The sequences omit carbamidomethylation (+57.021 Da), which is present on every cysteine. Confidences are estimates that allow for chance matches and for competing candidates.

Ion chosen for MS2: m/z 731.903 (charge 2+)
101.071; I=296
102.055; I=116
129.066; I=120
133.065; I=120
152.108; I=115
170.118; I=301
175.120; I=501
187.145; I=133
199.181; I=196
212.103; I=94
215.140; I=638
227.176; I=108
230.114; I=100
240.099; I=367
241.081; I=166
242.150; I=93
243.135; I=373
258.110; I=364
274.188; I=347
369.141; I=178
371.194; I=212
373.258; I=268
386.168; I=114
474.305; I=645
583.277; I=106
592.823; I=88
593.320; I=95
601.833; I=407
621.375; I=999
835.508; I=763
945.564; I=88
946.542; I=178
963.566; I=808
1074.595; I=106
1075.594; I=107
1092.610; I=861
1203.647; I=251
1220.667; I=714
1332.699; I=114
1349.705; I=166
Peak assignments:
y(5)	621.375
y(8)	1092.610
y(7)	963.566
y(6)	835.508
y(9)	1220.667
y(4)	474.305
a(2)	215.140
y(1)	175.120
y(9)-H2O++	601.833
b(2)	243.135
int(EQ-H2O)	240.099
int(EQ)	258.110
y(2)	274.188
imm. Q	101.071
y(3)	373.258
y(9)-NH3	1203.647
b(3)	371.194
y(7)-NH3	946.542
y(10)	1349.705
imm. E	102.055
int(QEQ)	386.168
y(8)-H2O iso1	1075.594
y(8)-H2O	1074.595
int(EQ-CO)	230.114
y(7)-H2O	945.564
Putative peptide: IEQEQK(hib)FTVVR [very likely, 90%]
Modifications: hydroxyisobutyrylation on K6
Explained intensity: 83%
Bonds covered: 10 of 10
Protein: Plasma membrane calcium-transporting ATPase 2 (Atp2b2, Q9R0K7)
Species: Mus musculus

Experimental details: The sample was obtained from Mus musculus. Protein cleavage by trypsin. Instrument: Q Exactive Plus, HCD.